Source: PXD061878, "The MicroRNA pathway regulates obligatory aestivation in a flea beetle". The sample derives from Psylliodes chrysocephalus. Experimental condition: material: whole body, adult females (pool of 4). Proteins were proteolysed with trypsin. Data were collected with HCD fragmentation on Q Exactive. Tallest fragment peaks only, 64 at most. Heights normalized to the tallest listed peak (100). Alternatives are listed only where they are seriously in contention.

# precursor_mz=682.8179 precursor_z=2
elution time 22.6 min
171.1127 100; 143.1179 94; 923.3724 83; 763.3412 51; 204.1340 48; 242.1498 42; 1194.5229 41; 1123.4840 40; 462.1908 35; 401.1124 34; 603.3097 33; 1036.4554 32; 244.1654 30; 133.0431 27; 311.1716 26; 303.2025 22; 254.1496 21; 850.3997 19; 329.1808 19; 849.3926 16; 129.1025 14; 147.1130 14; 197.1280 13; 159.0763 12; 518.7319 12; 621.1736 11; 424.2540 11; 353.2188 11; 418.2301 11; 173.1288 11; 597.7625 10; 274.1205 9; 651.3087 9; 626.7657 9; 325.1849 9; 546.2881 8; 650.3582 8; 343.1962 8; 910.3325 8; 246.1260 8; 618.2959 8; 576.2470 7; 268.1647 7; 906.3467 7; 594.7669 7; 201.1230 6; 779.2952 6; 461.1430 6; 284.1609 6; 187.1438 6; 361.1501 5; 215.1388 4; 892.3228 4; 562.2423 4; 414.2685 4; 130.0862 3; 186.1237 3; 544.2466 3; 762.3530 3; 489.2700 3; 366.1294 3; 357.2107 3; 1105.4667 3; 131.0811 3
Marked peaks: {"147.1130": "y1 +K", "204.1340": "y2 +G", "303.2025": "y3 +V", "418.2301": "y4 +D", "489.2700": "y5 +A", "546.2881": "y6 +G", "603.3097": "y7 +G", "763.3412": "y8 +C[Carbamidomethyl]", "923.3724": "y9 +C[Carbamidomethyl]", "462.1908": "y9++", "1036.4554": "y10 +L", "518.7319": "y10++", "1123.4840": "y11 +S", "562.2423": "y11++", "1194.5229": "y12 +A", "597.7625": "y12++", "171.1127": "b2 +AV", "242.1498": "b3 +A", "329.1808": "b4 +S", "129.1025": "y1-H2O", "130.0862": "y1-NH3", "186.1237": "y2-H2O", "906.3467": "y9-NH3", "1105.4667": "y11-H2O", "311.1716": "b4-H2O", "424.2540": "b5-H2O", "143.1179": "a2", "131.0811": "internal-AS-CO", "159.0763": "internal-AS", "173.1288": "internal-SL-CO", "201.1230": "internal-SL", "246.1260": "internal-LC[Carbamidomethyl]-CO", "274.1205": "internal-LC[Carbamidomethyl]", "133.0431": "immonium C(cam)"}
ID: AVASLC[Carbamidomethyl]C[Carbamidomethyl]GGADVGK (99%)
Modifications: carbamidomethylation on C6 and carbamidomethylation on C7
Molecular formula: C54H93N17O20S2
Theoretical neutral mass: 1363.6224 Da
Species: Psylliodes chrysocephalus